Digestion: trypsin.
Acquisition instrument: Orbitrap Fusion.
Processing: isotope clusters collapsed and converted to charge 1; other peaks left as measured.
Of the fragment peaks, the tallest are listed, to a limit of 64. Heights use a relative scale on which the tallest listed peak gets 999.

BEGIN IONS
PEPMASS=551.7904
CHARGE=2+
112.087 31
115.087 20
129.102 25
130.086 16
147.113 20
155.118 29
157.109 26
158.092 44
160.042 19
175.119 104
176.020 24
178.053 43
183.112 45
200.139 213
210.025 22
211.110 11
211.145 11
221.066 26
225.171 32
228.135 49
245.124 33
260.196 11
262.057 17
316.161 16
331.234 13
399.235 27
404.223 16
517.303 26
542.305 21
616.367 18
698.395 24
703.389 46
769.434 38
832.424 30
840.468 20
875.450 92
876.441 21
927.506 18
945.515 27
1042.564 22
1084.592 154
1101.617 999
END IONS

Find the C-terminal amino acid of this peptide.
Lysine (K).

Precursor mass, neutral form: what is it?
1101.566 Da, calculated as (m/z − 1.00728) × 2.

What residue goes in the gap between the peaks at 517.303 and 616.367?
Measured gap 99.064 versus residue mass 99.068: a match to valine (V).

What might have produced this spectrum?
NLGSDVGEAIK
Estimated probability: 99%

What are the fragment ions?
129.102 y(1)-H2O
130.086 y(1)-NH3
147.113 y(1)
200.139 a(2)
211.110 b(2)-NH3
228.135 b(2)
260.196 y(2)
331.234 y(3)
517.303 y(5)
616.367 y(6)
875.450 y(9)

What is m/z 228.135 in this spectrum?
The peak at m/z 228.135 belongs to b(2), i.e. the first 2 residues (NL), charge 1+.

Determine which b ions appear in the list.
b2.

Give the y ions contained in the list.
y1, y2, y3, y5, y6 and y9.